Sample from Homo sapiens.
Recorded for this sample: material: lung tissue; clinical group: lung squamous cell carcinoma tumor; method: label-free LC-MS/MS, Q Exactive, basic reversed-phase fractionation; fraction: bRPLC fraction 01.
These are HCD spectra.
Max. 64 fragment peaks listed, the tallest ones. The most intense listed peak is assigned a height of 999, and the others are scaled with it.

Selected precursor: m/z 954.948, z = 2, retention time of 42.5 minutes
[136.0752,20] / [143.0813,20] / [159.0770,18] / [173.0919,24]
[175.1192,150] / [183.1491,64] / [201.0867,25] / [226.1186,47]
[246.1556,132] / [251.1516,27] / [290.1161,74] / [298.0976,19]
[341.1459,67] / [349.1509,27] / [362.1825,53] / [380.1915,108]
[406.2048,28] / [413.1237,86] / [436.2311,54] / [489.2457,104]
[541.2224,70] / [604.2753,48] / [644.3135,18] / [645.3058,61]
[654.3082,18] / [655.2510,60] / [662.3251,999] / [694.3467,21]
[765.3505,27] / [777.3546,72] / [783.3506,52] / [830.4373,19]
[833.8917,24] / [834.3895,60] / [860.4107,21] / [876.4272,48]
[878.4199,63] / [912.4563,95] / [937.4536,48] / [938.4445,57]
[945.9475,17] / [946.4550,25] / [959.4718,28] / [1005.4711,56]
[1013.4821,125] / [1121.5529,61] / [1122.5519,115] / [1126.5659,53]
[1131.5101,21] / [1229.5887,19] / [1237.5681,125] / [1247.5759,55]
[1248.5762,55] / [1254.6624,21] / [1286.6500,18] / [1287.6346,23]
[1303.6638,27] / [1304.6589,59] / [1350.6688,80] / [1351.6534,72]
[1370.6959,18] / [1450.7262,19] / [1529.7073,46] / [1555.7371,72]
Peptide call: ELHC[+57.0215]DKLHVDPENFR - good
Backbone bonds with an ion: 10 of 14
Marked peaks:
[136.0752,20] "n/a" / [143.0813,20] "n/a" / [159.0770,18] "n/a" / [173.0919,24] "n/a"
[175.1192,150] "y1" / [183.1491,64] "n/a" / [201.0867,25] "n/a" / [226.1186,47] "n/a"
[246.1556,132] "n/a" / [251.1516,27] "int LH" / [290.1161,74] "n/a" / [298.0976,19] "int HC[+57.0215]"
[341.1459,67] "int PEN" / [349.1509,27] "n/a" / [362.1825,53] "b3-H2O" / [380.1915,108] "b3"
[406.2048,28] "n/a" / [413.1237,86] "int HC[+57.0215]D" / [436.2311,54] "y3" / [489.2457,104] "n/a"
[541.2224,70] "int HC[+57.0215]DK" / [604.2753,48] "n/a" / [644.3135,18] "y5-H2O" / [645.3058,61] "y5-NH3"
[654.3082,18] "n/a" / [655.2510,60] "b5" / [662.3251,999] "y5" / [694.3467,21] "n/a"
[765.3505,27] "n/a" / [777.3546,72] "y6" / [783.3506,52] "b6" / [830.4373,19] "n/a"
[833.8917,24] "y13^2" / [834.3895,60] "n/a" / [860.4107,21] "n/a" / [876.4272,48] "y7"
[878.4199,63] "b7-H2O" / [912.4563,95] "n/a" / [937.4536,48] "n/a" / [938.4445,57] "n/a"
[945.9475,17] "p-H2O^2" / [946.4550,25] "p-H2O^2 13C" / [959.4718,28] "n/a" / [1005.4711,56] "n/a"
[1013.4821,125] "y8" / [1121.5529,61] "n/a" / [1122.5519,115] "n/a" / [1126.5659,53] "y9"
[1131.5101,21] "n/a" / [1229.5887,19] "n/a" / [1237.5681,125] "n/a" / [1247.5759,55] "b10"
[1248.5762,55] "b10 13C" / [1254.6624,21] "y10" / [1286.6500,18] "n/a" / [1287.6346,23] "n/a"
[1303.6638,27] "n/a" / [1304.6589,59] "n/a" / [1350.6688,80] "n/a" / [1351.6534,72] "n/a"
[1370.6959,18] "n/a" / [1450.7262,19] "n/a" / [1529.7073,46] "y12" / [1555.7371,72] "n/a"